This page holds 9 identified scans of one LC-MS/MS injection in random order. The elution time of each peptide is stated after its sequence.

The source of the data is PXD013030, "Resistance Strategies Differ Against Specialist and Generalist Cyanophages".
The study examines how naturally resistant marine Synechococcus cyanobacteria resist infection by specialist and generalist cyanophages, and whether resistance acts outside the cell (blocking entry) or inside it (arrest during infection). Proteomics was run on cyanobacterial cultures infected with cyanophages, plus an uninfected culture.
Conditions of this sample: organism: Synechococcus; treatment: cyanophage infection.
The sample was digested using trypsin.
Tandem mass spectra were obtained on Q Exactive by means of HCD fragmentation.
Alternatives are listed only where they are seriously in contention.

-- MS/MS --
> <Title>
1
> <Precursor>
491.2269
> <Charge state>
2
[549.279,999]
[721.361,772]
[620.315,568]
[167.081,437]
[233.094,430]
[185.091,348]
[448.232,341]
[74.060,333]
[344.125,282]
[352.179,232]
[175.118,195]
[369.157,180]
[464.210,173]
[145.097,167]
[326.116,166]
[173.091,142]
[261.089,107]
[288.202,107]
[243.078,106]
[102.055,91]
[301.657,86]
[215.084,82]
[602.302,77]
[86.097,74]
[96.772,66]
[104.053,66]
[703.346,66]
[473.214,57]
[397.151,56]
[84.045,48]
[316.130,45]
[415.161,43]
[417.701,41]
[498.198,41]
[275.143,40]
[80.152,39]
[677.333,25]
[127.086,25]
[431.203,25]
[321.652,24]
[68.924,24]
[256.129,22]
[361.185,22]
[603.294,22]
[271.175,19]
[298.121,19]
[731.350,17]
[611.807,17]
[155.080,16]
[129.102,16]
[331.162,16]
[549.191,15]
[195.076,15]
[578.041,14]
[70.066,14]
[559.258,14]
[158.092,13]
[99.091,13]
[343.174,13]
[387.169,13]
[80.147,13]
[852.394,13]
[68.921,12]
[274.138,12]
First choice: EMTATC(cam)LR [0.99]
Assignments: {"y1": 175.118, "y2": 288.202, "y3": 448.232, "y4": 549.279, "y4++": 275.143, "y5": 620.315, "y6": 721.361, "y6++": 361.185, "b2": 261.089, "y1-NH3": 158.092, "y2-NH3": 271.175, "y3-NH3": 431.203, "y5-H2O": 602.302, "y5-NH3": 603.294, "y5-H2O++": 301.657, "y6-H2O": 703.346, "y6-H2O++": 352.179, "y7-H2O++": 417.701, "b2-H2O": 243.078, "b3-H2O": 344.125, "b4-H2O": 415.161, "a1": 102.055, "a2": 233.094, "int. TA-CO": 145.097, "int. TA-H2O": 155.080, "int. TA": 173.091, "int. TAT-H2O": 256.129, "int. TAT": 274.138, "imm(T)": 74.060, "imm(E-H2O)": 84.045, "imm(L/I)": 86.097, "imm(M)": 104.053}
Recorded at 82.8 min

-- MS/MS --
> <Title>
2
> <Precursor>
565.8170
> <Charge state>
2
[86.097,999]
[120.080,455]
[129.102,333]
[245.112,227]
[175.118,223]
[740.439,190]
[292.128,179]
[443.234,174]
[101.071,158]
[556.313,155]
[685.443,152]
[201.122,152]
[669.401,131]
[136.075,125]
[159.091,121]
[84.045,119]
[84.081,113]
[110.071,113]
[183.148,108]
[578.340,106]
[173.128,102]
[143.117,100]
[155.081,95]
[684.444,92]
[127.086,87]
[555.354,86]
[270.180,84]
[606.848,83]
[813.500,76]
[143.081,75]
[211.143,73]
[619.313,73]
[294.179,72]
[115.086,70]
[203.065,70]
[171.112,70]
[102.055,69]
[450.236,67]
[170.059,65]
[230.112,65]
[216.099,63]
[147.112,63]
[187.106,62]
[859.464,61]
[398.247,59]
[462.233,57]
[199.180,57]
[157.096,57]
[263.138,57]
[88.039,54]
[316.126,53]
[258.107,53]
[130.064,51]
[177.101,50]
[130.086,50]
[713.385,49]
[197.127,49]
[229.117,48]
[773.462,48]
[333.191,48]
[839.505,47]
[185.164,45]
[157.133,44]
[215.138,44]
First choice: SGFVALIGRPN [0.99]
Assignments: {"y2": 230.112, "y4": 443.234, "y5": 556.313, "y6": 669.401, "y7": 740.439, "y8": 839.505, "b3": 292.128, "b5": 462.233, "imm(L/I)": 86.097, "imm(F)": 120.080}
Recorded at 155.0 min

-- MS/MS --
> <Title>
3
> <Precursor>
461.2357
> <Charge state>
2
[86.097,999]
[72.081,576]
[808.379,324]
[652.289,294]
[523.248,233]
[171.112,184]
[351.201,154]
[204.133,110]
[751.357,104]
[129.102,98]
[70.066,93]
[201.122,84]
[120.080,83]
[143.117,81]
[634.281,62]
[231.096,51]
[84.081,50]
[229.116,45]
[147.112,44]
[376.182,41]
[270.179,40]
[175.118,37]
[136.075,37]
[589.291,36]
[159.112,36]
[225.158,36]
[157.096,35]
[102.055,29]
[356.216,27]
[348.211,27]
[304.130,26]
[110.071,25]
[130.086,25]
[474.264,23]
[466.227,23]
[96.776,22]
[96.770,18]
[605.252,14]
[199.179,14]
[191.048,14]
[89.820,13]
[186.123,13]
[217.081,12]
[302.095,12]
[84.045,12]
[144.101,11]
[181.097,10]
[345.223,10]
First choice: LGVEGDFGK [0.99]
Assignments: {"y1": 147.112, "y2": 204.133, "y3": 351.201, "y4": 466.227, "y5": 523.248, "y6": 652.289, "y7": 751.357, "y7++": 376.182, "y8": 808.379, "b2": 171.112, "b3": 270.179, "y1-H2O": 129.102, "y1-NH3": 130.086, "y2-H2O": 186.123, "y6-H2O": 634.281, "a2": 143.117, "int. GV": 157.096, "int. VE-CO": 201.122, "int. VE": 229.116, "int. EGD": 302.095, "imm(V)": 72.081, "imm(E-H2O)": 84.045, "imm(K-NH3)": 84.081, "imm(L/I)": 86.097, "imm(E)": 102.055, "imm(F)": 120.080}
Recorded at 109.4 min

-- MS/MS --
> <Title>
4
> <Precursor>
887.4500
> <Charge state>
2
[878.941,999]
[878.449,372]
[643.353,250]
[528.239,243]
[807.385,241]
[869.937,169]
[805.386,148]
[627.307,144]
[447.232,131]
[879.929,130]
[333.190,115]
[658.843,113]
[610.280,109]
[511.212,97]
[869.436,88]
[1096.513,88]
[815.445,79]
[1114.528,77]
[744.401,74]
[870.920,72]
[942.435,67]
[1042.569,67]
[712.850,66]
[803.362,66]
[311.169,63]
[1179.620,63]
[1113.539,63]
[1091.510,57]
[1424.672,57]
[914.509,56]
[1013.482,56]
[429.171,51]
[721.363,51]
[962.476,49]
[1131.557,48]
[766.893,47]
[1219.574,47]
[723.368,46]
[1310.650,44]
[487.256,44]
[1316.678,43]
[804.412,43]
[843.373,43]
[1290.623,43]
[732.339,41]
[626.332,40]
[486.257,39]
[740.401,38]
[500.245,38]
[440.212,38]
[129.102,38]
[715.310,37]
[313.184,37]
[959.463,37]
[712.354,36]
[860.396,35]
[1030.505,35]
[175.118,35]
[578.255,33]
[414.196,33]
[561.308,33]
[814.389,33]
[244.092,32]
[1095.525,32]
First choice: QLTDHHQVATPVNWK [0.99]
Assignments: {"y2": 333.190, "y3": 447.232, "y5": 643.353, "y6": 744.401, "y7": 815.445, "y8": 914.509, "y9": 1042.569, "y10": 1179.620, "y11": 1316.678, "y11++": 658.843, "b6": 732.339, "b7": 860.396, "b8": 959.463, "b9": 1030.505, "b10": 1131.557, "b13++": 721.363, "b14++": 814.389, "y1-H2O": 129.102, "y5-NH3": 626.332, "b4-H2O": 440.212, "b5-NH3": 578.255, "b6-NH3": 715.310, "b7-NH3": 843.373, "b8-NH3": 942.435, "b9-NH3": 1013.482, "b10-H2O": 1113.539, "b10-NH3": 1114.528, "b12-NH3": 1310.650, "b13-NH3": 1424.672, "b13-H2O++": 712.354, "b13-NH3++": 712.850, "b14-H2O++": 805.386, "precursor-H2O++": 878.449, "precursor-NH3++": 878.941, "int. PVN": 311.169}
Recorded at 106.0 min

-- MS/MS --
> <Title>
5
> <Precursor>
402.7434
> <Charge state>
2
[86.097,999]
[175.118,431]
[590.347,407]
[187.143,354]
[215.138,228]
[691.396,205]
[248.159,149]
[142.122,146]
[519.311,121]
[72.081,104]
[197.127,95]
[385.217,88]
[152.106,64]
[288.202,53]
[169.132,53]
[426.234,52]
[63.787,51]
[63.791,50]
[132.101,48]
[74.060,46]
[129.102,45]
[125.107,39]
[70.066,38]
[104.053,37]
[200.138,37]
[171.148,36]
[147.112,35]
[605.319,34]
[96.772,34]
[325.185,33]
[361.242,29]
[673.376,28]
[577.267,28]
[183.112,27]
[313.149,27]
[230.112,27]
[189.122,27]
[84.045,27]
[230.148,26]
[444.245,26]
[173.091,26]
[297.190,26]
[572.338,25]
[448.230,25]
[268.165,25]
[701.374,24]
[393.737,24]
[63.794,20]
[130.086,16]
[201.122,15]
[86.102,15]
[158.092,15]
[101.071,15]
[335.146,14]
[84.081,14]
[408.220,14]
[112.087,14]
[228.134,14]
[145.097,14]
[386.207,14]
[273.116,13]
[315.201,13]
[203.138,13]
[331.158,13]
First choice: LTAGTITK [0.99]
Assignments: {"y1": 147.112, "y2": 248.159, "y3": 361.242, "y5": 519.311, "y6": 590.347, "y7": 691.396, "b2": 215.138, "b5": 444.245, "y1-H2O": 129.102, "y1-NH3": 130.086, "y2-H2O": 230.148, "y6-H2O": 572.338, "b2-H2O": 197.127, "b3-H2O": 268.165, "b4-H2O": 325.185, "b5-H2O": 426.234, "a2": 187.143, "precursor-H2O++": 393.737, "int. TA-CO": 145.097, "int. TA": 173.091, "int. TAG": 230.112, "int. TAGT": 331.158, "imm(T)": 74.060, "imm(K-NH3)": 84.081, "imm(L/I)": 86.097}
Recorded at 66.9 min

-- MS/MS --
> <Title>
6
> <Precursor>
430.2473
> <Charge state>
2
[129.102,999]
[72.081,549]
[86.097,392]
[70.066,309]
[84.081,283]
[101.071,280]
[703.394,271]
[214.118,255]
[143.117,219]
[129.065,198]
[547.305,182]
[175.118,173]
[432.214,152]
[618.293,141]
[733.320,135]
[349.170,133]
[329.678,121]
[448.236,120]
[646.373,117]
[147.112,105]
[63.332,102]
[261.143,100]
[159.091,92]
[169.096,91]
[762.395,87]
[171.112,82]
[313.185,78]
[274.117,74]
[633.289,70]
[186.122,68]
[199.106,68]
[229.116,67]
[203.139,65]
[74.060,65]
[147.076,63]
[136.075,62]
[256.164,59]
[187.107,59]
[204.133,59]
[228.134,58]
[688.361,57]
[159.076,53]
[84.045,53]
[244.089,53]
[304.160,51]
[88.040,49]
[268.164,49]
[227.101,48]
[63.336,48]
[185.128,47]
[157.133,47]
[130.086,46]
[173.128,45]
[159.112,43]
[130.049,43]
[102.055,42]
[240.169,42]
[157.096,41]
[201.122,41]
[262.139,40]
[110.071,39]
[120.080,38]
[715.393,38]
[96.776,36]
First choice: (cam)-VGVVVSDK [0.85]
Assignments: {"y1": 147.112, "y2": 262.139, "y3": 349.170, "y4": 448.236, "y5": 547.305, "y6": 646.373, "y7": 703.394, "b1": 157.096, "b2": 214.118, "b3": 313.185, "y1-NH3": 130.086, "a1": 129.102, "a2": 186.122, "int. GVV": 256.164, "imm(V)": 72.081, "imm(K-NH3)": 84.081, "imm(D)": 88.040}
Recorded at 69.6 min

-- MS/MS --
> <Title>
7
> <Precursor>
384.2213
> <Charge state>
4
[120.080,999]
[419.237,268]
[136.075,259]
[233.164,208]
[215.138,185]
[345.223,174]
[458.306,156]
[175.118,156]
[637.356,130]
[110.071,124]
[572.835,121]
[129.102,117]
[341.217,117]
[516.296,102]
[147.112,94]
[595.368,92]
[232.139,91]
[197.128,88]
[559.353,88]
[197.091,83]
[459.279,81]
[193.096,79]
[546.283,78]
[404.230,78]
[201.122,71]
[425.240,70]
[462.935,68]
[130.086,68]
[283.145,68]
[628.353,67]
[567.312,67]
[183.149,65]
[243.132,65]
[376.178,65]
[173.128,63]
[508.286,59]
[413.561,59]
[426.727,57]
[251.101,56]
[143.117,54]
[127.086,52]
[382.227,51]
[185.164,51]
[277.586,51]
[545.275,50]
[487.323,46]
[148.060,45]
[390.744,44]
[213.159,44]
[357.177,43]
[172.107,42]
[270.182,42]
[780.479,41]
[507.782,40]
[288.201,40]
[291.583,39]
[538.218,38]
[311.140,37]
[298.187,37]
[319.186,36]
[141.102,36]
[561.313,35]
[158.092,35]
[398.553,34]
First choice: FIELNHK(cam)HLLGR [0.90]
Assignments: {"y1": 175.118, "y2": 232.139, "y3": 345.223, "y4": 458.306, "y5": 595.368, "y5++": 298.187, "y6": 780.479, "y6++": 390.744, "y7++": 459.279, "y8++": 516.296, "y9++": 572.835, "y9+++": 382.227, "y10++": 637.356, "y10+++": 425.240, "y11+++": 462.935, "y1-NH3": 158.092, "y8-NH3++": 507.782, "y10-H2O++": 628.353, "a2": 233.164, "int. IE-CO": 215.138, "int. IE": 243.132, "int. ELN": 357.177, "imm(H)": 110.071, "imm(F)": 120.080}
Recorded at 111.0 min

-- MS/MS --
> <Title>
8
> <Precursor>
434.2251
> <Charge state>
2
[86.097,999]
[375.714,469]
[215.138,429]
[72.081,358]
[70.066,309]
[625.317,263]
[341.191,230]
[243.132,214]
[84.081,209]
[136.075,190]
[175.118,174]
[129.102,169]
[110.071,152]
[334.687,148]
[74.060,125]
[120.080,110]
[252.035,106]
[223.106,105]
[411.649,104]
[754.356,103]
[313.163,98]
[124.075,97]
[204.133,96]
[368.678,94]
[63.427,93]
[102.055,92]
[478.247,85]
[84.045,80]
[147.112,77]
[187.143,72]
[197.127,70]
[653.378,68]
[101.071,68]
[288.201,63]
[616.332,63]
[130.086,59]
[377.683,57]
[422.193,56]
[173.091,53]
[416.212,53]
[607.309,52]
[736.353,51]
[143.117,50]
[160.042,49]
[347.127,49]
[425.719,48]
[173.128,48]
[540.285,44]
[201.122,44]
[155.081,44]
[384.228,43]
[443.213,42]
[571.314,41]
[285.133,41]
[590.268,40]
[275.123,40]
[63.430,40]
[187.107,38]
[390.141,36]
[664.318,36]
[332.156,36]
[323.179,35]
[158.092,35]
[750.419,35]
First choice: LEFHHGK [0.99]
Assignments: {"y1": 147.112, "y2": 204.133, "y3": 341.191, "y4": 478.247, "y5": 625.317, "y5++": 313.163, "y6": 754.356, "y6++": 377.683, "b2": 243.132, "b5": 664.318, "y1-H2O": 129.102, "y1-NH3": 130.086, "y2-NH3": 187.107, "y3-H2O": 323.179, "y6-H2O": 736.353, "y6-H2O++": 368.678, "a2": 215.138, "int. HH": 275.123, "int. FH": 285.133, "int. FHH": 422.193, "imm(E-H2O)": 84.045, "imm(K-NH3)": 84.081, "imm(L/I)": 86.097, "imm(E)": 102.055, "imm(H)": 110.071, "imm(F)": 120.080}
Recorded at 83.4 min

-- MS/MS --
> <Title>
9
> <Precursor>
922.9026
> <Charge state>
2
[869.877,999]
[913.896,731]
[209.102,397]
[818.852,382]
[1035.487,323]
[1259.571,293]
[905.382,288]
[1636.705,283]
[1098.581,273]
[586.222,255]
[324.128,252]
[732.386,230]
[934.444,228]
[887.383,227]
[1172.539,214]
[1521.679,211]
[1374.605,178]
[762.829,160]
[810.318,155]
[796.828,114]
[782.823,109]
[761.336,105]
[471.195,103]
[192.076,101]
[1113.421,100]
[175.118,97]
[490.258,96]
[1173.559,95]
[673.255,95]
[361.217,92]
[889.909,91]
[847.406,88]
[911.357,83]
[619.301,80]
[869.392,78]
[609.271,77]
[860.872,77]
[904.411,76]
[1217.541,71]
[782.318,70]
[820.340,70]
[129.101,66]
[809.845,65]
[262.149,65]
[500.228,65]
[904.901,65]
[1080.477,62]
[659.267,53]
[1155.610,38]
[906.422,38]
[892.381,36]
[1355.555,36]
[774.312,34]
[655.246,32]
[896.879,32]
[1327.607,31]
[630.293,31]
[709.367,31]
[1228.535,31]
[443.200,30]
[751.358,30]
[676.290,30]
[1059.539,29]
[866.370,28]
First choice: AHDFDSHTSDLEEVSR [0.99]
Assignments: {"y1": 175.118, "y2": 262.149, "y3": 361.217, "y4": 490.258, "y5": 619.301, "y6": 732.386, "y7": 847.406, "y8": 934.444, "y9": 1035.487, "y10": 1172.539, "y11": 1259.571, "y11++": 630.293, "y12": 1374.605, "y13": 1521.679, "y13++": 761.336, "y14": 1636.705, "y14++": 818.852, "y15++": 887.383, "b2": 209.102, "b3": 324.128, "b4": 471.195, "b5": 586.222, "b6": 673.255, "b7": 810.318, "b8": 911.357, "b10": 1113.421, "b12": 1355.555, "y14-H2O++": 809.845, "b6-H2O": 655.246, "a4": 443.200, "a7": 782.318, "precursor-H2O++": 913.896}
Recorded at 101.3 min